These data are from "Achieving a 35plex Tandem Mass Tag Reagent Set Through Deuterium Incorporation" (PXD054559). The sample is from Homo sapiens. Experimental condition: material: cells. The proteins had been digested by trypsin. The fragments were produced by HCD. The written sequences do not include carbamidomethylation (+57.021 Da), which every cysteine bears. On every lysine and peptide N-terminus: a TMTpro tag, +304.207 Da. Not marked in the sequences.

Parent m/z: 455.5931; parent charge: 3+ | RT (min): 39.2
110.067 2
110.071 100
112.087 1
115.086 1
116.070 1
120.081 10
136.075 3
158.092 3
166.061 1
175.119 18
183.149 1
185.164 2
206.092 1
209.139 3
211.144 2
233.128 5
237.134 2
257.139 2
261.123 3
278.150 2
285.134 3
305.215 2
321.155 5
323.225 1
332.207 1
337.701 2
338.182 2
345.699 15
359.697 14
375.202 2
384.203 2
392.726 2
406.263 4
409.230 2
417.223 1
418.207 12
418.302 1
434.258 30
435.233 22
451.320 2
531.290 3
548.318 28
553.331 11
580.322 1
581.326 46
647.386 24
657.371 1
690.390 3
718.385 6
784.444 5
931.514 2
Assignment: EFHVLPYR, 99%
Modifications: only the fixed ones; Chemical formula: C59[13C]7H98N14[15N]2O15; Calculated mass: 1363.7573 Da; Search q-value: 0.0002; From protein: Protein odr-4 homolog (ODR4, Q5SWX8); Taxon: Homo sapiens; Neutral mass: 1363.757 Da; Residues the ladder does not order: none
Fragment ions:
H immonium 110.071
R-NH3 immonium 112.087
F immonium 120.081
Y immonium 136.075
y1-NH3 158.092
y1 175.119
internal LP-CO 183.149
internal HV-CO 209.139
internal LP 211.144
internal PY-CO 233.128
internal HV 237.134
internal FH-CO 257.139
internal PY 261.123
internal FH 285.134
intact tag 305.215
y2-NH3 321.155
y2 338.182
b3++ 359.697
internal FHV 384.203
y6++ 392.726
a1 406.263
b4++ 409.230
y3-H2O 417.223
y3-NH3 418.207
b1 434.258
y3 435.233
y4-NH3 531.290
y4 548.318
a2 553.331
b2 581.326
y5 647.386
a3 690.390
b3 718.385
y6 784.444
y7 931.514